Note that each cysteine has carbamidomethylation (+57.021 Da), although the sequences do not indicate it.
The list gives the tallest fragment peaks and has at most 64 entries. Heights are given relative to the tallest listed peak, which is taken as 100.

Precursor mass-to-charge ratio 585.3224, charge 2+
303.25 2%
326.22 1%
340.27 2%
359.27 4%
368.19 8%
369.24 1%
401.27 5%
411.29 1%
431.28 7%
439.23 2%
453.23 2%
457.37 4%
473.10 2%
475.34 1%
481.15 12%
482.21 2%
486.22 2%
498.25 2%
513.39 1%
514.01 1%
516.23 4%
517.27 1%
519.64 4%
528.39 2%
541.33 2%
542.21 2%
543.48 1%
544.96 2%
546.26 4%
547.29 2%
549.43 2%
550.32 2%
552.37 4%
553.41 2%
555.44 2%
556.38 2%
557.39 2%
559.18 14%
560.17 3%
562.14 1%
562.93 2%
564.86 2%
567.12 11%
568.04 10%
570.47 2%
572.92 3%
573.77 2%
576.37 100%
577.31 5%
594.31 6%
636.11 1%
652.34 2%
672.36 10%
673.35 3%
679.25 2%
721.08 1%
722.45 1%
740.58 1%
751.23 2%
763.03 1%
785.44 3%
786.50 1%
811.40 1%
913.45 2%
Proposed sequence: QQQLLQQQR [0.99]
Precursor mass error: -0.9 ppm
Cleavages seen: 5 of 8
Observed mass: 1168.630 Da
Residues whose order the peaks leave open: Q7-R9
Annotation:
b3-NH3 368.19
b3-NH3 M+1 369.24
y3 431.28
y7++ 457.37
b4-NH3 481.15
b4-NH3 M+1 482.21
y4 559.18
y4 M+1 560.17
prec-H2O++ 576.37
b5-NH3 594.31
y5 672.36
y5 M+1 673.35
y6 785.44
y6 M+1 786.50
y7 913.45

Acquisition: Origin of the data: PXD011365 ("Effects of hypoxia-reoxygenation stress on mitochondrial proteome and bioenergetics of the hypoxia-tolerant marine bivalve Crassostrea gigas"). Organism of origin: Magallana gigas. Sample conditions: material: gill mitochondria; extract: phosphoprotein-enriched mitochondrial proteins. The proteins underwent trypsin digestion. Fragment tolerance: 0.5 m/z.